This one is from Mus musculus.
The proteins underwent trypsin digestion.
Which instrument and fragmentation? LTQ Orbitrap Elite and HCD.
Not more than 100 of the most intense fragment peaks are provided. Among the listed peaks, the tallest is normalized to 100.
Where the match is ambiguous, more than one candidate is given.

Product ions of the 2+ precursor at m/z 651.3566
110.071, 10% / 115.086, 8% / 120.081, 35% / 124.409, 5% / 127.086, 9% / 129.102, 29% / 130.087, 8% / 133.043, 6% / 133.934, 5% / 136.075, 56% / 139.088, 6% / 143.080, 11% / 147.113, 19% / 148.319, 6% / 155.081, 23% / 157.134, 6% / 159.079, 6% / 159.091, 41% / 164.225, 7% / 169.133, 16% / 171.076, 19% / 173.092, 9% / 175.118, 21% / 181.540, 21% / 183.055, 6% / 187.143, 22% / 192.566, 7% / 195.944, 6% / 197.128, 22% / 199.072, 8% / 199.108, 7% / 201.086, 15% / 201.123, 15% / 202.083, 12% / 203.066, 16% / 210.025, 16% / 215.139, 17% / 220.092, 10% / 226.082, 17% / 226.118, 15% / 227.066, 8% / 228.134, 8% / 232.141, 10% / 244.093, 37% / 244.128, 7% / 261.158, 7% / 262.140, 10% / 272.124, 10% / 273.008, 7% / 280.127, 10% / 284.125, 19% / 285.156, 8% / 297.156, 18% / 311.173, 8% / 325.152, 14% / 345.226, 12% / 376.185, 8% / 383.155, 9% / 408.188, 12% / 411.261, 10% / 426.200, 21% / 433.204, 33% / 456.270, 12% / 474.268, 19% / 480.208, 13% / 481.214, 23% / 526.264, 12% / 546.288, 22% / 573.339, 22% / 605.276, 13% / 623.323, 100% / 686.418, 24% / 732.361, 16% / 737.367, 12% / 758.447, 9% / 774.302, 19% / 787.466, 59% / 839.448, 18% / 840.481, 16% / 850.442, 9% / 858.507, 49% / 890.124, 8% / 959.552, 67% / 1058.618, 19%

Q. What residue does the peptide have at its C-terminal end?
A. Arginine, symbol R.

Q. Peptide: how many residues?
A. 12 amino acid residues.

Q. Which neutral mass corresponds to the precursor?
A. Result 1300.699 Da; calc: (m/z − 1.00728) × 2.

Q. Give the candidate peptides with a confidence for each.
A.
1) ENVTATLVELGR, 99%

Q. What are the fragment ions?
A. y1 = 175.118, y2 = 232.141, y3 = 345.226, y4 = 474.268, y5 = 573.339, y6 = 686.418, y7 = 787.466, y8 = 858.507, y9 = 959.552, y10 = 1058.618, b2 = 244.093, y8-H2O = 840.481, b2-H2O = 226.082, b2-NH3 = 227.066, b3-H2O = 325.152, b4-H2O = 426.200

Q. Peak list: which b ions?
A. b2.